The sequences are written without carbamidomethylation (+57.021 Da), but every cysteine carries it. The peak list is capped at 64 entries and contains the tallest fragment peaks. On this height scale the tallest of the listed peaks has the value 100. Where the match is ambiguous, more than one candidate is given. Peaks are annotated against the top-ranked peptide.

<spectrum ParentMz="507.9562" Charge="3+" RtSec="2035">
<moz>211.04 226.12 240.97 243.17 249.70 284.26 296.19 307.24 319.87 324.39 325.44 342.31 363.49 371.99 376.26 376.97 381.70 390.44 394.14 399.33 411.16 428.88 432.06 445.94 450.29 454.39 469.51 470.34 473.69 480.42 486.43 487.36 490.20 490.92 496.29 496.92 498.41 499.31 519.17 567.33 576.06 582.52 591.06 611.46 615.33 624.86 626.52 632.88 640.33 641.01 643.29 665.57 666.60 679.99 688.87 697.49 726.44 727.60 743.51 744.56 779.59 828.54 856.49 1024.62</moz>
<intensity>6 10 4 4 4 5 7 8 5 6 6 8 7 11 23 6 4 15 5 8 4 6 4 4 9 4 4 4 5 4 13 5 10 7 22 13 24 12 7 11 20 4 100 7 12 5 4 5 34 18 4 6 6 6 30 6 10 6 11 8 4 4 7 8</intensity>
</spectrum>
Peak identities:
* 243.17 = a(2)+
* 390.44 = b(7)++
* 399.33 = b(3)+
* 428.88 = y(7)++
* 454.39 = b(8)++
* 480.42 = b(4)-H2O+
* 486.43 = y(4)+
* 487.36 = y(4)+ M+1
* 498.41 = b(4)+
* 576.06 = b(10)++
* 615.33 = y(5)+
* 626.52 = y(11)++
* 688.87 = b(12)++
* 726.44 = y(6)-NH3+
* 727.60 = y(6)-NH3+ M+1
* 743.51 = y(6)+
* 779.59 = b(7)+
* 856.49 = y(7)+
* 1024.62 = y(9)+
Top hit: RNKVPALQENPQK - 0.99
Monoisotopic mass: 1520.8423 Da; Error: +2.9 ppm; Share of listed intensity explained: 30%; Backbone bonds with an ion: 9 of 12; Protein match: Small ribosomal subunit protein uS12 (rpsL, B5ZYT0); Protein's organism: Rhizobium leguminosarum; Measured neutral mass: 1520.847 Da; Residues the ladder does not order: R1-N2, P5-A6, P11-Q12

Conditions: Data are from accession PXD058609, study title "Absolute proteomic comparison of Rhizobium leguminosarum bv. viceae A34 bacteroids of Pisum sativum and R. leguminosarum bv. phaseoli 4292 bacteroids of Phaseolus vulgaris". Bacteroids purified from nodules, proteins acetone-precipitated, reduced, alkylated, digested with trypsin/Lys-C, spiked with Hi3 Phos B standard; nanoACQUITY UPLC 100 min gradient, LTQ-Orbitrap. Digestion of the proteins employed trypsin. The measurements used LTQ Orbitrap as the mass spectrometer and CID for fragmentation. The fragment scans are low resolution (about ±0.5 m/z).